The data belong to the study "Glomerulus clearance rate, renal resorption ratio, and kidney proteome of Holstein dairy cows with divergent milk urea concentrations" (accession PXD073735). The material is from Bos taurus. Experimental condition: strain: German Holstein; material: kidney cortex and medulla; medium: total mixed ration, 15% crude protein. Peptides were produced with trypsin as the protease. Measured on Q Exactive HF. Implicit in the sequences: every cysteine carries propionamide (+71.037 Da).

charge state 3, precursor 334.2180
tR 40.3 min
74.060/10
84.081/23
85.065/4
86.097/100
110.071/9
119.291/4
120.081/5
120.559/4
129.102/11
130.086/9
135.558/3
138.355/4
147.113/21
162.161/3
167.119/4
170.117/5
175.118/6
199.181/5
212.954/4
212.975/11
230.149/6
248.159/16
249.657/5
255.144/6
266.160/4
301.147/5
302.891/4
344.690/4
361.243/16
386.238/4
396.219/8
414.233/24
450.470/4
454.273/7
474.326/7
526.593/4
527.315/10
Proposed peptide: KGDLLILTK 99%
PTMs: none; Molecular formula: C46H85N11O13; Backbone bonds with an ion: 6 of 8; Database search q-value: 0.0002; Source protein: Unconventional myosin-VIIb (MYO7B, A0AAA9T0J5); Location: 1549-1557; Measured neutral mass: 999.632 Da; Order not fixed by the main ion series: K1-D3
Annotation: 74.060 [y1++], 84.081 [immonium K-NH3], 86.097 [immonium L/I], 129.102 [y1-H2O+], 130.086 [y1-NH3+], 147.113 [y1+], 230.149 [y2-H2O+], 248.159 [y2+], 301.147 [b3+], 361.243 [y3+], 386.238 [a4+], 396.219 [b4-H2O+], 414.233 [b4+], 474.326 [y4+], 527.315 [b5+]